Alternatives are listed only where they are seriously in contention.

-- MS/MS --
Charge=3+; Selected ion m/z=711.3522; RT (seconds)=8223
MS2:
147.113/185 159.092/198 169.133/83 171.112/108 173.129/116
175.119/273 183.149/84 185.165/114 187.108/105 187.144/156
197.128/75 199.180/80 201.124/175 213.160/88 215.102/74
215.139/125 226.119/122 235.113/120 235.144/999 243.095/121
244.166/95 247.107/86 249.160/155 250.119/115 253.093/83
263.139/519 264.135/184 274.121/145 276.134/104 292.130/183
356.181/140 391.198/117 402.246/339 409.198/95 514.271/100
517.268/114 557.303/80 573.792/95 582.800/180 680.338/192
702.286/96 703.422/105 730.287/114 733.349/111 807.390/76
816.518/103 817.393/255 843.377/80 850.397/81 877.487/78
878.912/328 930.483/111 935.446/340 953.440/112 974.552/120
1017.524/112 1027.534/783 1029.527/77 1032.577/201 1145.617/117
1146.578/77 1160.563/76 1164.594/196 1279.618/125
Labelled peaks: a2 235.144 | y8 1027.534 | b2 263.139 | y15(2+) 935.446 | y3 402.246 | y14(2+) 878.912 | y1 175.119 | y6 817.393 | immonium W 159.092 | y9 1164.594 | y5 680.338 | GSF internal 292.130 | y9(2+) 582.800 | GSF-18 internal 274.121 | y10 1279.618 | y4 517.268 | y7 930.483 | y11(2+) 733.349 | LG internal 171.112 | y8(2+) 514.271 | y6(2+) 409.198 | y9-18(2+) 573.792 | DH internal 253.093 | y13(2+) 850.397 | y9-18 1146.578
Best hit: VYLGSFWDHPLHYDLNR
Confidence: 99%
Close rivals: none in contention
Calculated monoisotopic mass: 2131.0276 Da; Mass error: +3.4 ppm

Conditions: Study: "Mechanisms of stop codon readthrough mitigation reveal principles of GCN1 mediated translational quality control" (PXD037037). Species in the dataset: Caenorhabditis elegans and Homo sapiens. Cleaved with trypsin. The peptide ions were fragmented by HCD; the mass spectrometer was Q Exactive HF.